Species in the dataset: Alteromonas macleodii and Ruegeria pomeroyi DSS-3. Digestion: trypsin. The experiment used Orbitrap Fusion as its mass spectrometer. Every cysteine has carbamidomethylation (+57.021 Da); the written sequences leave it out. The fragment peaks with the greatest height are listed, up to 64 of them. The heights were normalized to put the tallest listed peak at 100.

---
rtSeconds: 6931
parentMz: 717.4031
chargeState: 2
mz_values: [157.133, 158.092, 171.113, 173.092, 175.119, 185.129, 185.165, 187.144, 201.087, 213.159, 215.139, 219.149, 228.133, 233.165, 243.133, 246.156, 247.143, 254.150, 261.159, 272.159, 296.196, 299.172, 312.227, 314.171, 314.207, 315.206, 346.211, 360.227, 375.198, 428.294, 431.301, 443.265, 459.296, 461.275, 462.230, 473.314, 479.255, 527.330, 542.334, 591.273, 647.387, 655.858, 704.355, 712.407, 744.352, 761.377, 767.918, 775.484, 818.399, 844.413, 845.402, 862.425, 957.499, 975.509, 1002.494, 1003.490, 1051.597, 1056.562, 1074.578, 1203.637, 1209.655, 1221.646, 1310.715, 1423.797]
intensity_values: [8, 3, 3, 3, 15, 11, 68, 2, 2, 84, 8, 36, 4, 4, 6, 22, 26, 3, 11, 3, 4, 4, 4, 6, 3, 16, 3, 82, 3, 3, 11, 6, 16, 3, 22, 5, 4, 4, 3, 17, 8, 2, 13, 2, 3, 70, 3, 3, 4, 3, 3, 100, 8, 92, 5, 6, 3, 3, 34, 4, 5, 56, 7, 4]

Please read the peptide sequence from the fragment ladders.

From precursor m/z 717.4031 and charge 2+, the neutral mass comes to 1432.792 Da.

y ladder from the C-terminus, baseline water + proton = 19.018:
y1 175.119: +156.101 = R
y2 246.156: +71.037 = A
y3 375.198: +129.042 = E
y4 462.230: +87.032 = S
y5 591.273: +129.043 = E
y6 704.355: +113.082 = L/I
y7 761.377: +57.022 = G
y8 862.425: +101.048 = T
y9 975.509: +113.084 = L/I
y10 1074.578: +99.069 = V
y11 1221.646: +147.068 = F
Spacing between the final y ion and MH+: 212.15 = a gap that could be L/I + V

Start at 1.007 (a proton) and follow the b series from the N-terminus:
b2 213.159: +212.152 = a gap that could be L/I + V
b3 360.227: +147.068 = F
b4 459.296: +99.069 = V

Sequence with mass gaps: <gap 212.152>FVLTGLESEAR. I and L are not distinguished.

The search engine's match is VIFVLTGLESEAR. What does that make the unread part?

Gap 212.152 -> VI (212.152)
Its calculated mass is 1432.793 Da, and the precursor gives 1432.792.

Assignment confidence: 99%
Ions assigned:
175.12 y1 +R
246.16 y2 +A
375.20 y3 +E
462.23 y4 +S
591.27 y5 +E
704.36 y6 +L
761.38 y7 +G
862.43 y8 +T
975.51 y9 +L
1074.58 y10 +V
1221.65 y11 +F
213.16 b2 +VI
360.23 b3 +F
459.30 b4 +V
158.09 y1-NH3
744.35 y7-NH3
844.41 y8-H2O
845.40 y8-NH3
957.50 y9-H2O
479.26 y9-H2O^2
1056.56 y10-H2O
1203.64 y11-H2O
185.17 a2
431.30 a4
171.11 GL internal
173.09 EA-CO internal
187.14 LT-CO internal
201.09 EA internal
215.14 LT internal
219.15 FV-CO internal
233.17 IF-CO internal
243.13 LE internal
247.14 FV internal
254.15 LTG-H2O internal
261.16 IF internal
272.16 LTG internal
296.20 VLT-H2O internal
314.21 VLT internal
461.28 FVLT internal
473.31 IFVL internal